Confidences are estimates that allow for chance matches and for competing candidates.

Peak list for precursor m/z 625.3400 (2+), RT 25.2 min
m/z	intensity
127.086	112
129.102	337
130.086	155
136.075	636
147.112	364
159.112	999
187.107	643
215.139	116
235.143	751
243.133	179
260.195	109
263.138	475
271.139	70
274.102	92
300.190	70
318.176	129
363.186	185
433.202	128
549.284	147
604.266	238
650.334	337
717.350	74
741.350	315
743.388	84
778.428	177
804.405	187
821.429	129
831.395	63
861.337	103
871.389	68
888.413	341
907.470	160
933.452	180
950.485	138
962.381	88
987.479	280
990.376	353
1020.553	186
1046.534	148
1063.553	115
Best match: SVLEK(+43.01)TSVSEK
Estimated probability: 0.90
PTMs: carbamylation on K5 | Elemental formula: C52H92N14O21 | Share of listed intensity explained: 47% | Bond coverage: 7 of 10 | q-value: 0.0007 | Source protein: Ladinin-1 (LAD1, O00515) | Location: 231-241 | Protein's organism: Homo sapiens | Precursor neutral mass: 1248.665 Da | Order not fixed by the main ion series: S1-V2, S7-V8, S9-E10
Peak assignments: y1+ (147.112); y3+ (363.186); y5+ (549.284); y6+ (650.334); y7+ (821.429); y8+ (950.485); y9+ (1063.553); b2+ (187.107); b3+ (300.190); y1-H2O+ (129.102); y1-NH3+ (130.086); y7-NH3+ (804.405); y8-NH3+ (933.452); y9-NH3+ (1046.534); a2+ (159.112); internal LE-CO (215.139); internal LE (243.133)

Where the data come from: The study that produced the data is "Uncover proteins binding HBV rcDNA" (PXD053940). The sample under study is from Homo sapiens. Experimental condition: strain: HepG2-NTCP-K7; material: cell extract; time: 5 min; extract: streptavidin bead pull-down, urea elution. Cleaved with trypsin. MS2 spectra: HCD, acquired on Orbitrap Exploris 480.